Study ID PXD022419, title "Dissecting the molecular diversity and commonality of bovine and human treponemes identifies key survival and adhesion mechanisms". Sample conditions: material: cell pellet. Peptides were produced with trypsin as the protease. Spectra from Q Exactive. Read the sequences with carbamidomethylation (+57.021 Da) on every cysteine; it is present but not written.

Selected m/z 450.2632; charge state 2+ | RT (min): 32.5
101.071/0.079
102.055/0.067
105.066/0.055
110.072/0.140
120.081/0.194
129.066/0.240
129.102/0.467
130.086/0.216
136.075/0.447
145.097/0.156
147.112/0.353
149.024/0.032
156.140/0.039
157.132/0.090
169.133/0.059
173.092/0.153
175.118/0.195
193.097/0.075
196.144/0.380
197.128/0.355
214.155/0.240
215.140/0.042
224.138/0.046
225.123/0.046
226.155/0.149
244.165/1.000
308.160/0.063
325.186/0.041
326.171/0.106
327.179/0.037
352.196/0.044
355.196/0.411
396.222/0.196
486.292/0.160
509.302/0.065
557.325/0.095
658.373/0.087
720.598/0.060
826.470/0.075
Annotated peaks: y1 at 147.112; y2 at 244.165; y4 at 486.292; y5 at 557.325; y6 at 658.373; y1-H2O at 129.102; y1-NH3 at 130.086; y2-H2O at 226.155; y3-H2O at 355.196; b2-H2O at 224.138; b2-NH3 at 225.123; b3-H2O at 325.186; b3-NH3 at 326.171; b4-H2O at 396.222; b5-H2O at 509.302; a1 at 101.071; a2 at 214.155; internal-TA-CO at 145.097; internal-TA at 173.092; internal-IT-H2O at 197.128; internal-IT at 215.140; immonium E at 102.055
Hits:
1. QITAIEPK [99%]
Modifications: none
Chemical formula: C40H70N10O13
Monoisotopic mass: 898.5124 Da
Mass error: -0.6 ppm
Explained intensity: 67%
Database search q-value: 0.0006
Source protein: Transcriptional regulator (HMPREF9195_01957, A0AA87NPB9)
Residues: 339-346
Measured neutral mass: 898.512 Da
Order not shown by the fragments: Q1-I2, I5-E6